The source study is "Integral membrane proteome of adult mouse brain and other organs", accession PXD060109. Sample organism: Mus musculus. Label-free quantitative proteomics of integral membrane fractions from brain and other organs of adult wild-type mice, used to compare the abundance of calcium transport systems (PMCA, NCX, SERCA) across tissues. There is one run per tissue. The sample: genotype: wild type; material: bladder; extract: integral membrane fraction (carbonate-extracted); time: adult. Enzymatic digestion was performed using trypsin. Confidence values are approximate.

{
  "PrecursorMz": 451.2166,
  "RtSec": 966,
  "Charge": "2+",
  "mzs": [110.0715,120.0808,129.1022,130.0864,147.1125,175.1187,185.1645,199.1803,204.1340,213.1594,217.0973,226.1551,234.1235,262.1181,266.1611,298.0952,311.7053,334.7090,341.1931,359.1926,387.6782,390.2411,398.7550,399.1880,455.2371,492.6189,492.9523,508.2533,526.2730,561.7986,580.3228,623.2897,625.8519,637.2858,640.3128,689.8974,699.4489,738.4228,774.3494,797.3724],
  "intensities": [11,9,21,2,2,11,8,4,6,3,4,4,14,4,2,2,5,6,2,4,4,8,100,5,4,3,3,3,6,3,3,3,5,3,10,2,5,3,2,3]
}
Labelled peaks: 147.1125: y1 | 341.1931: y2 | 455.2371: y4 | 526.2730: y5 | 640.3128: y6 | 262.1181: b2 | 129.1022: y1-H2O | 130.0864: y1-NH3 | 623.2897: y6-NH3 | 234.1235: a2 | 110.0715: H immonium | 120.0808: F immonium
What it could be:
1. NFNAGGH[+57.0215]K 70%
2. none of these 30%
Precursor neutral mass: 900.419 Da